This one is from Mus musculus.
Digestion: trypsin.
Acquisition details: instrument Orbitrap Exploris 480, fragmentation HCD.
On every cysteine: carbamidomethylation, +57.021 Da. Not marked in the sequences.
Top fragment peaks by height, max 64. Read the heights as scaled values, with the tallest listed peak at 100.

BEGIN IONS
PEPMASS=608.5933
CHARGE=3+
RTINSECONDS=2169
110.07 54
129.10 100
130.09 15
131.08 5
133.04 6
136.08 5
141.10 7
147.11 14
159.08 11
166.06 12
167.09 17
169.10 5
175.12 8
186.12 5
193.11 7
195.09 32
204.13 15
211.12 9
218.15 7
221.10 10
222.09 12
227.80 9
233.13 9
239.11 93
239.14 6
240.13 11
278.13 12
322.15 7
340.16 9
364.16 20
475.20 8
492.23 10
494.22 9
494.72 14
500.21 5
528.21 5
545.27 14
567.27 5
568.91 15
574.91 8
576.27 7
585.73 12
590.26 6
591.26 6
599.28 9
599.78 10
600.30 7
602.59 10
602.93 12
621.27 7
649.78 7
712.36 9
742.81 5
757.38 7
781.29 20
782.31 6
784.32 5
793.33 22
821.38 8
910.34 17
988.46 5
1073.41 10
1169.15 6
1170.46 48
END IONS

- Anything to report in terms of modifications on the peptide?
  No modification to report.

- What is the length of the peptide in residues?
  A total of 15 residues.

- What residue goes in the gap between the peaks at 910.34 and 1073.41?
  The interval measures 163.07 and matches tyrosine (Y), residue mass 163.06.

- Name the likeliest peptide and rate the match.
  THTGEKPYECEQCGK
Confidence: 99%

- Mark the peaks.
  m/z 147.11: y1
m/z 204.13: y2
m/z 364.16: y3
m/z 492.23: y4
m/z 621.27: y5
m/z 781.29: y6
m/z 910.34: y7
m/z 1073.41: y8
m/z 1170.46: y9
m/z 585.73: y9(2+)
m/z 649.78: y10(2+)
m/z 742.81: y12(2+)
m/z 793.33: y13(2+)
m/z 574.91: y14(3+)
m/z 239.11: b2
m/z 340.16: b3
m/z 129.10: y1-18
m/z 130.09: y1-17
m/z 186.12: y2-18
m/z 475.20: y4-17
m/z 528.21: y8-18(2+)
m/z 221.10: b2-18
m/z 322.15: b3-18
m/z 211.12: a2
m/z 602.59: precursor-18(3+)
m/z 602.93: precursor-17(3+)
m/z 131.08: TG-28 internal
m/z 159.08: TG internal
m/z 110.07: immonium H
m/z 133.04: immonium C(cam)
m/z 136.08: immonium Y